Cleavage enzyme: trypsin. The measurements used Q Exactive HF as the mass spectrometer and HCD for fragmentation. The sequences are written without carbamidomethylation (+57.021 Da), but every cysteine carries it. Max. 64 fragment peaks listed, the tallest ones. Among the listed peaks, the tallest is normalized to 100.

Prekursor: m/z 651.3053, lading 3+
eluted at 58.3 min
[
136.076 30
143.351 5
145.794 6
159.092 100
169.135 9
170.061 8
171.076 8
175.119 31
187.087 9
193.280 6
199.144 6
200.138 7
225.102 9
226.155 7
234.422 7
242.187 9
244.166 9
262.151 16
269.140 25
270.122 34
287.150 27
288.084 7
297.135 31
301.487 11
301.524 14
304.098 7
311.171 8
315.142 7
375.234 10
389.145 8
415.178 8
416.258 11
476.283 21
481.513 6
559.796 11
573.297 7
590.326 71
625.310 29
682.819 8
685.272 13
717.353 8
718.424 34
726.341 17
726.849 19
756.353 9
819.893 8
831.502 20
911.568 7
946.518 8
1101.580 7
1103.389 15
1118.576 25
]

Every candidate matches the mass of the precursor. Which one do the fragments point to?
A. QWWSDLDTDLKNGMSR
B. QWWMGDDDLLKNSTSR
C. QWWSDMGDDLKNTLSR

C, namely QWWSDMGDDLKNTLSR. Match counts for b and y ions: 6 for A, 4 for B and 15 for C.

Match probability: 99%
Peak assignments: {"175.12": "y1 +R", "262.15": "y2 +S", "375.23": "y3 +L", "476.28": "y4 +T", "590.33": "y5 +N", "718.42": "y6 +K", "831.50": "y7 +L", "416.26": "y7(2+)", "946.52": "y8 +D", "1118.58": "y10 +GD", "559.80": "y10(2+)", "625.31": "y11(2+) +M", "682.82": "y12(2+) +D", "726.34": "y13(2+) +S", "315.14": "b2 +QW", "573.30": "y5-NH3", "297.14": "b2-H2O", "685.27": "b5-H2O", "1103.39": "b9-H2O", "287.15": "a2", "242.19": "int. LK", "288.08": "int. GDD", "304.10": "int. DMG", "389.15": "int. WSD", "159.09": "imm(W)", "726.85": "y13(2+) iso1"}